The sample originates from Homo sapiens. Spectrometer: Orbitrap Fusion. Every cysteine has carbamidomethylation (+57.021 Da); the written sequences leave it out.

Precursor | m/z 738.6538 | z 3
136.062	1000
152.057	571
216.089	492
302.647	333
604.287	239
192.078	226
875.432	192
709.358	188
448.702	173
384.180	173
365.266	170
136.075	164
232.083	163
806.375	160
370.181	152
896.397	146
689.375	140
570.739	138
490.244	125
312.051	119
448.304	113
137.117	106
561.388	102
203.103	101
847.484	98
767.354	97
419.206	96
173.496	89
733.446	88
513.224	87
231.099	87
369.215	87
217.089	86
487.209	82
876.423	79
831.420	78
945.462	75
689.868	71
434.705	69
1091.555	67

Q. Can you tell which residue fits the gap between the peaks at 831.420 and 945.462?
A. The two peaks differ by 114.042; this matches asparagine (N), residue mass 114.043.

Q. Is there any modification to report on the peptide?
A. Yes. What should be reported: a heavy SILAC label on R1, phosphorylation on T15 and a heavy SILAC label on K18.

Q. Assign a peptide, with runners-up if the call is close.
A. R(+10.01)DHANYEEDENGDIT(+79.97)PIK(+8.01)
Conf.: 99%

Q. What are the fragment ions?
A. b5++ 302.65, b5 604.29, b7++ 448.70, b6++ 384.18, y3 365.27, immonium Y 136.08, b7 896.40, b9++ 570.74, b4 490.24, y4-H3PO4 448.30, y1-H2O 137.12, y5-H3PO4 561.39, y8-H3PO4 847.48, b6 767.35, b3 419.21, y7-H3PO4 733.45, b8++ 513.22, y7 831.42, y8 945.46, y10-H3PO4 1091.56

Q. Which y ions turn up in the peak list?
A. y3, y7 and y8.

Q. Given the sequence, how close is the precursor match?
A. With a calculated m/z of 738.6537, the error comes to +0.1 ppm.

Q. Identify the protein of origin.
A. M-phase phosphoprotein 6 (MPHOSPH6, Q99547), residues 133 to 150.

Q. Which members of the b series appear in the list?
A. b3, b4, b5, b6, b7, b8 and b9.